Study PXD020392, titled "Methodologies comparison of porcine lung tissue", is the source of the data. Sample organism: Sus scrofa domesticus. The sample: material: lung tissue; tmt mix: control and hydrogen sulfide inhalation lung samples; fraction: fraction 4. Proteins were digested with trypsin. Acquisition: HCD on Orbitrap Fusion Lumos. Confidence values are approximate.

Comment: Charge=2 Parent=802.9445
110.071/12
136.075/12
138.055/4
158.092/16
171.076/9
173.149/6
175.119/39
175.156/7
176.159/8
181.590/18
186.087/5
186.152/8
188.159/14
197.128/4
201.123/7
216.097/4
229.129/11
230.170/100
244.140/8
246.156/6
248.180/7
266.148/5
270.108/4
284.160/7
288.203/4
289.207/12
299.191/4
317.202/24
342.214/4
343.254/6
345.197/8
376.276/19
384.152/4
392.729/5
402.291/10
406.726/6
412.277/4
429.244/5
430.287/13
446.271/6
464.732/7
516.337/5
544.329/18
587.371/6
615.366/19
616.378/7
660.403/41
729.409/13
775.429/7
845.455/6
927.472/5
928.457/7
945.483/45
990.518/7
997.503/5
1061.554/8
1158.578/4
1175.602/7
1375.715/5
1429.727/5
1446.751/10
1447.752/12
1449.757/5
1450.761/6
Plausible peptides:
- [TMT6plex]-SLNANTDITSLAR, 0.99
Molecular formula: C64[13C]4H118N19[15N]O24 | Mass error: +0.8 ppm | Explained intensity: 64% | Order not fixed by the main ion series: I8-T9, S10-L11
Peak labels: [(158.09, "y1-NH3"), (175.12, "y1"), (186.09, "int NA"), (201.12, "int SL"), (216.10, "int NT"), (229.13, "y2-NH3"), (230.17, "intact tag"), (246.16, "y2"), (289.21, "a1"), (317.20, "b1"), (342.21, "y3-NH3"), (402.29, "a2"), (412.28, "b2-H2O"), (429.24, "y4-NH3"), (430.29, "b2"), (446.27, "y4"), (516.34, "a3"), (544.33, "b3"), (587.37, "a4"), (615.37, "b4"), (660.40, "y6"), (729.41, "b5"), (775.43, "y7"), (927.47, "b7-H2O"), (928.46, "b7-NH3"), (945.48, "b7"), (990.52, "y9"), (1061.55, "y10"), (1158.58, "y11-NH3"), (1175.60, "y11")]